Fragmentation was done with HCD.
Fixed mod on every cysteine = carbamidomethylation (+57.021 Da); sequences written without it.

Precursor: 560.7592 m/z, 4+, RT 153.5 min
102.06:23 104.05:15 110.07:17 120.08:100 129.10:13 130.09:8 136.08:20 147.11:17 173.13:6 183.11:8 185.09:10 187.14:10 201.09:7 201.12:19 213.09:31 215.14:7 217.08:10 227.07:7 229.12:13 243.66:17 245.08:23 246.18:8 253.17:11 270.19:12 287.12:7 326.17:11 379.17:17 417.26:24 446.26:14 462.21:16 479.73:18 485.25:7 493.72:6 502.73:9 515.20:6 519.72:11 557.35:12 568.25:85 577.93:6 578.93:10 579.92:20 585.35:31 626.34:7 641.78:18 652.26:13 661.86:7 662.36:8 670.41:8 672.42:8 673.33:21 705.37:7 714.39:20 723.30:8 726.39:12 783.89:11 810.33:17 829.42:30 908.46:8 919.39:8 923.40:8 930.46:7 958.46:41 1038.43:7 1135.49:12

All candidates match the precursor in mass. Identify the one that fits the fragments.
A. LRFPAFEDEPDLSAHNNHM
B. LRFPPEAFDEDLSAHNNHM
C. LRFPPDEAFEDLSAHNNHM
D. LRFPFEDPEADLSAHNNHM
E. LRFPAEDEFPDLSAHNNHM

E. Matched b and y ions per candidate: 16 for A, 12 for B, 13 for C, 12 for D and 20 for E.

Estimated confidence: 0.99
Interpreted peaks:
ion	m/z
y2	287.12
y4	515.20
y5	652.26
y6	723.30
y7	810.33
y8	923.40
y8 2+	462.21
y9	1038.43
y9 2+	519.72
y10	1135.49
y10 2+	568.25
y10 3+	379.17
y11 2+	641.78
b2	270.19
b3	417.26
b5	585.35
b6	714.39
b7	829.42
b8	958.46
b8 2+	479.73
b2-NH3	253.17
a5	557.35
a8	930.46
internal LS-CO	173.13
internal LS-H2O	183.11
internal PD-CO	185.09
internal AE	201.09
internal LS	201.12
internal PD	213.09
internal ED-CO	217.08
internal ED-H2O	227.07
internal DL	229.12
internal ED	245.08
internal PDL	326.17
immonium E	102.06
immonium M	104.05
immonium H	110.07
immonium F	120.08